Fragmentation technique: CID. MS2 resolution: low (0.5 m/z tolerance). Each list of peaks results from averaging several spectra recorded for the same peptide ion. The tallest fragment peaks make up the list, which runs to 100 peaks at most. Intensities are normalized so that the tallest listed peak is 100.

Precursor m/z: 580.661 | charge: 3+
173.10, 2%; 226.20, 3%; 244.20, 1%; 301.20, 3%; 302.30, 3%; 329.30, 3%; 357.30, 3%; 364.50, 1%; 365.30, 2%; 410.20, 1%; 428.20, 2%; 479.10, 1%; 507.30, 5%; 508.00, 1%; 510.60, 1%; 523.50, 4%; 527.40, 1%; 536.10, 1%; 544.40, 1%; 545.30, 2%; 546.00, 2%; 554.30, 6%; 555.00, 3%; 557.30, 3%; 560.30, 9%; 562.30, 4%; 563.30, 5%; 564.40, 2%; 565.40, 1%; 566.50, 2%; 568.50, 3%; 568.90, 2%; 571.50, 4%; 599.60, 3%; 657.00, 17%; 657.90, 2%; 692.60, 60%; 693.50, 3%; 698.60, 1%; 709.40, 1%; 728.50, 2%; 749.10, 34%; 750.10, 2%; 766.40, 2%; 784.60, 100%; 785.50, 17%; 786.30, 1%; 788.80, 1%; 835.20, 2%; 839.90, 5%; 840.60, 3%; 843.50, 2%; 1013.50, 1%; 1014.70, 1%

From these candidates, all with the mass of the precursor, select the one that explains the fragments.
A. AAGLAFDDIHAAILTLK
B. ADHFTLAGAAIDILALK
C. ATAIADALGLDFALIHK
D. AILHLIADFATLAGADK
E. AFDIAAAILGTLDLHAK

C, which is ATAIADALGLDFALIHK.

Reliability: almost certain
Ions assigned: 226.20 b3-H2O, 357.30 b4, 523.50 y15 3+, 555.00 y10-H2O 2+, 563.30 y5-H2O, 571.50 b12-H2O 2+, 599.60 y11 2+, 657.00 y12 2+, 692.60 y13 2+, 728.50 y6, 749.10 y14 2+, 784.60 y15 2+